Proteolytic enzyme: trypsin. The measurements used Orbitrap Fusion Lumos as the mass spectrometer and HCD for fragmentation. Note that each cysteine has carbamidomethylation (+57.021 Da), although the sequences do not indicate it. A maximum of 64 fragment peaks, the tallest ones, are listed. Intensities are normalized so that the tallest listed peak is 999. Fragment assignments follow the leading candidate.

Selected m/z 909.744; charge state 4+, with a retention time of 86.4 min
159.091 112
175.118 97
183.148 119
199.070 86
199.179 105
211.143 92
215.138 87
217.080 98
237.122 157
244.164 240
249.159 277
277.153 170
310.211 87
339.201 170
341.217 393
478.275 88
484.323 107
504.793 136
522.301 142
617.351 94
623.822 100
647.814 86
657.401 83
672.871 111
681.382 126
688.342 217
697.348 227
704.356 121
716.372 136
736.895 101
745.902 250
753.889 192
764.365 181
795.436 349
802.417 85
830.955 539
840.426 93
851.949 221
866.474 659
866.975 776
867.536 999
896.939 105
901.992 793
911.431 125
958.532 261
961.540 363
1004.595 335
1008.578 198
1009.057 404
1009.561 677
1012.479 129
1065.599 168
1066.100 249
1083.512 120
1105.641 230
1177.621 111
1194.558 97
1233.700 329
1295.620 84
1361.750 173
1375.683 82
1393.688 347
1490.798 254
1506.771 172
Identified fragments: {"y1+": 175.118, "y6+": 657.401, "y8+": 867.536, "y9+": 1004.595, "y10+": 1105.641, "y12+": 1233.700, "y12++": 617.351, "y13+": 1361.750, "y13++": 681.382, "y14+": 1490.798, "y14++": 745.902, "y15++": 795.436, "y16++": 830.955, "y17++": 866.474, "y18++": 901.992, "y19++": 958.532, "y20++": 1009.057, "y21++": 1065.599, "b5+": 522.301, "b10+": 961.540, "b12+": 1177.621, "b14+": 1393.688, "b14++": 697.348, "b15+": 1506.771, "b15++": 753.889, "y13-NH3++": 672.871, "y14-H2O++": 736.895, "b13-H2O++": 623.822, "b14-H2O+": 1375.683, "b14-H2O++": 688.342, "b17-H2O++": 851.949, "a3+": 244.164, "internal PL-CO": 183.148, "internal SE-H2O": 199.070, "internal PL": 211.143, "internal LT": 215.138, "internal SE": 217.080, "y17++ M+1": 866.975, "y20++ M+1": 1009.561, "y21++ M+1": 1066.100}
Candidate: VTAIHPATGISESELLTLAAAVEQGATHPLAQAIVR (confident, 99%)
Molecular formula: C160H267N45O51; Explained intensity: 77%; Bond coverage: 19 of 35; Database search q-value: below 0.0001; Stretches of unproven order: V1-H5, P6-I10, S11-E12, S13-E14, G25-A26, P29-L30, A31-V35